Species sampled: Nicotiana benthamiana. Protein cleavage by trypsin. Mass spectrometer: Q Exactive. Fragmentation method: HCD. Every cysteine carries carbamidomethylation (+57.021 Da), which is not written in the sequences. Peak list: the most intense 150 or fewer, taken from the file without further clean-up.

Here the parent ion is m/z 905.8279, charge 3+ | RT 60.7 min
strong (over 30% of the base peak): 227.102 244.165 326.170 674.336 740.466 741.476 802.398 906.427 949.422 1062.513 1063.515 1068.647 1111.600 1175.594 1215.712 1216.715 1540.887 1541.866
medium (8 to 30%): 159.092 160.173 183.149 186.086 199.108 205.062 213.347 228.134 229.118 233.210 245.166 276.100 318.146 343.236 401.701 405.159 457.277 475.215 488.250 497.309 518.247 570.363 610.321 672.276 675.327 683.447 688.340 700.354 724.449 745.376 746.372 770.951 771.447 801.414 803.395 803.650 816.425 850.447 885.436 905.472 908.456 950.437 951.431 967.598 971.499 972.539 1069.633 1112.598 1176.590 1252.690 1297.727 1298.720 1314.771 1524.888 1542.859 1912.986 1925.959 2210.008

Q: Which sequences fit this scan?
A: WAM[Oxidation]LGVAGM[Oxidation]LLPEVFTNIGILNVPK
Reliability: 0.98

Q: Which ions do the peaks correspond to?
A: y_2 (244.165), y_14 (1540.887), y_7 (740.466), PE internal (227.102), PEV internal (326.170), b_9 (949.422), b_11 (1175.594), b_10 (1062.513), y_11 (1215.712), b_6 (674.336), b_10+i (1063.515), y_11+i (1216.715), y_10 (1068.647), b_8 (802.398), y_7+i (741.476), b_11-CH4SO (1111.600), b_11+i (1176.590), b_8+i (803.395), y_9 (967.598), b_9-CH4SO (885.436), y_5 (570.363), y_4 (457.277), y_14^2+i (771.447), b_7 (745.376), y_12-NH3 (1297.727), y_12-NH3+i (1298.720), NI internal (228.134), y_6 (683.447), y_14^2 (770.951), y_12 (1314.771), y_3 (343.236), PE-CO internal (199.108), b_3 (405.159), b_4 (518.247), b_11-CH4SO+i (1112.598), EV internal (229.118), AGM[Oxidation] internal (276.100), M[Oxidation]LG internal (318.146), W immonium (159.092), y_2+i (245.166)

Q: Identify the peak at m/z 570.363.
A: Peak m/z 570.363 -> y_5: the last 5 residues (LNVPK), charge 1+.

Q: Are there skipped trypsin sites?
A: The peptide contains none.

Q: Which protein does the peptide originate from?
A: Chlorophyll a-b binding protein, chloroplastic (LOC104223812, A0A1U7W0R6, Nicotiana sylvestris), residues 101 to 125 (not unique: other genes encoding it, 2).

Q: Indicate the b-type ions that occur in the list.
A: b3, b4, b6, b7, b8, b9, b10 and b11.